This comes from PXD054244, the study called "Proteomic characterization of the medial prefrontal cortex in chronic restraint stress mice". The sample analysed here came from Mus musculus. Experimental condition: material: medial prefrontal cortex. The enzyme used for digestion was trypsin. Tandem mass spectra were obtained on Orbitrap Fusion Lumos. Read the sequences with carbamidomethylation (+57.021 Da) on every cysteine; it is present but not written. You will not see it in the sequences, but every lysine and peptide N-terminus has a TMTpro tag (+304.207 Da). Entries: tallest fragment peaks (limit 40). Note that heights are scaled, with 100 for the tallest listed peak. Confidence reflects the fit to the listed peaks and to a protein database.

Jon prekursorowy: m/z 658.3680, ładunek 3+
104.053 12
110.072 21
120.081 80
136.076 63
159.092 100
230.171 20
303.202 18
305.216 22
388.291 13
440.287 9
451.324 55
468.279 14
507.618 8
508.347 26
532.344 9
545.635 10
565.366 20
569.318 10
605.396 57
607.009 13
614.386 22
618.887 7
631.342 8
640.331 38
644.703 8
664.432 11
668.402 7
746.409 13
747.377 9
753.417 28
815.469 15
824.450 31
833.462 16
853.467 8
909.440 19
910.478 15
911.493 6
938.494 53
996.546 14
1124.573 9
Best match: YGDLANWMIPGK
Estimated confidence: high, 99%
Formula: C79[13C]14H143N17[15N]4O23S
Theoretical neutral mass: 1972.0737 Da
Intensity explained: 58%
Cleavages seen: 9 of 11
Protein: Succinyl-CoA:3-ketoacid coenzyme A transferase 1, mitochondrial (Oxct1, Q9D0K2)
Location: 407-418
Taxon: Mus musculus
Neutral mass: 1972.082 Da
Order not shown by the fragments: G2-D3, M8-I9
Peak annotations:
104.053 12 imm. M
110.072 21 ?
120.081 80 ?
136.076 63 imm. Y
159.092 100 imm. W
230.171 20 ?
303.202 18 y3++
305.216 22 whole tag
388.291 13 ?
440.287 9 a1+
451.324 55 y1+
468.279 14 b1+
507.618 8 ?
508.347 26 y2+
532.344 9 ?
545.635 10 ?
565.366 20 ?
569.318 10 ?
605.396 57 y3+
607.009 13 ?
614.386 22 ?
618.887 7 ?
631.342 8 ?
640.331 38 b3+
644.703 8 ?
664.432 11 ?
668.402 7 ?
746.409 13 ?
747.377 9 ?
753.417 28 b4+
815.469 15 ?
824.450 31 b5+
833.462 16 ?
853.467 8 ?
909.440 19 ?
910.478 15 ?
911.493 6 ?
938.494 53 b6+
996.546 14 ?
1124.573 9 b7+